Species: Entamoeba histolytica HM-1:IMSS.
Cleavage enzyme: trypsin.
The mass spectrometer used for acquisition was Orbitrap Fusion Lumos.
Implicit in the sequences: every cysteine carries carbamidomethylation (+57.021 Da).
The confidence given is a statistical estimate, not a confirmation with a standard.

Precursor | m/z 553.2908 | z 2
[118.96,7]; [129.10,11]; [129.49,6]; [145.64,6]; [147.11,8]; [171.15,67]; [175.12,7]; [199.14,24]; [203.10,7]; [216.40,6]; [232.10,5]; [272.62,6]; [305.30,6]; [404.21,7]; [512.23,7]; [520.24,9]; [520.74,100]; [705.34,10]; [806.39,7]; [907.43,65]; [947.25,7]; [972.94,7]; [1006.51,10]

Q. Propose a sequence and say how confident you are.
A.
1) VVTTTEAQEK: secure

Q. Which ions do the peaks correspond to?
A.
* 147.11 = y(1)
* 404.21 = y(3)
* 705.34 = y(6)
* 806.39 = y(7)
* 907.43 = y(8)
* 1006.51 = y(9)
* 199.14 = b(2)
* 129.10 = y(1)-H2O
* 171.15 = a(2)
* 203.10 = int(TT)

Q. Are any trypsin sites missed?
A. Zero.

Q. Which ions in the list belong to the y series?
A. y1, y3, y6, y7, y8 and y9.

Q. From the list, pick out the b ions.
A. b2.

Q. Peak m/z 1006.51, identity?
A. m/z 1006.51 is y(9): the last 9 residues (VTTTEAQEK), charge 1+.